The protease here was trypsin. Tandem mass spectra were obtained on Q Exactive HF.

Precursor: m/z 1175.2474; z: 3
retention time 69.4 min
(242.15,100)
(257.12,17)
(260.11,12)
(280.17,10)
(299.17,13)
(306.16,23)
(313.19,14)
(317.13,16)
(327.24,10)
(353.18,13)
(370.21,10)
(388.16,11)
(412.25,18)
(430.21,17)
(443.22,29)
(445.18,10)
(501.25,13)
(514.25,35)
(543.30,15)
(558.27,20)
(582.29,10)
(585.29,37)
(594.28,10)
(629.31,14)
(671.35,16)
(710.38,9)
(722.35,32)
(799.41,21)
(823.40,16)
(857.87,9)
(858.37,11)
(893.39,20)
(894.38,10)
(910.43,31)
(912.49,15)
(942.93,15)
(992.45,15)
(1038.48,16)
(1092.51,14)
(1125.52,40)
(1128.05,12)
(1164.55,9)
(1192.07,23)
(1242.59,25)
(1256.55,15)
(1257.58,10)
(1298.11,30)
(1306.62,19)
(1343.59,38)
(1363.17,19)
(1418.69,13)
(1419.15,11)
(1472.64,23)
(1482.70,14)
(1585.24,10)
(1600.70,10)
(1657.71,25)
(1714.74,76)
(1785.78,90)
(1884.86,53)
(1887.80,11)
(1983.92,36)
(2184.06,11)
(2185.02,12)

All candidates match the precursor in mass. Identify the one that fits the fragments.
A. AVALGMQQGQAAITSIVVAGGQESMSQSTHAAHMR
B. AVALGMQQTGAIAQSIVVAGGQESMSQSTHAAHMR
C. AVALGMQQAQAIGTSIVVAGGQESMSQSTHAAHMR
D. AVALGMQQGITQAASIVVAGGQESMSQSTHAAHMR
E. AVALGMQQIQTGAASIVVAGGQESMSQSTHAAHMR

AVALGMQQIQTGAASIVVAGGQESMSQSTHAAHMR (E). Looking at matched b and y ions, we get 31 for A, 32 for B, 31 for C, 32 for D and 36 for E.

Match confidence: 99%
Fragment matches:
| m/z | ion |
|---|---|
| 242.15 | b3 |
| 1785.78 | y17 |
| 1714.74 | y16 |
| 1884.86 | y18 |
| 1125.52 | y10 |
| 1343.59 | y12 |
| 585.29 | y5 |
| 1983.92 | y19 |
| 514.25 | y4 |
| 722.35 | y6 |
| 910.43 | y8 |
| 1298.11 | y26-NH3(2+) |
| 443.22 | y3 |
| 1242.59 | y25(2+) |
| 1657.71 | y15 |
| 1192.07 | y24(2+) |
| 306.16 | y2 |
| 1472.64 | y13 |
| 799.41 | b8 |
| 893.39 | y17(2+) |
| 1306.62 | y26(2+) |
| 1363.17 | y27(2+) |
| 412.25 | b5 |
| 430.21 | int. LGMQ |
| 257.12 | int. QQ |
| 823.40 | y7 |
| 671.35 | b7 |
| 1038.48 | y9 |
| 317.13 | int. GMQ |
| 543.30 | b6 |
| 992.45 | y19(2+) |
| 1256.55 | y11 |
| 912.49 | b9 |
| 942.93 | y18(2+) |
| 1482.70 | y29-NH3(2+) |
| 1092.51 | y21(2+) |
| 1418.69 | y28-NH3(2+) |
| 260.11 | int. MQ |
| 1128.05 | y22(2+) |
| 388.16 | int. MQQ |
| 858.37 | y16(2+) M+1 |
| 2184.06 | y21 |
| 1585.24 | y31(2+) |
| 370.21 | int. QQI |
| 1600.70 | y14 |
| 857.87 | y16(2+) |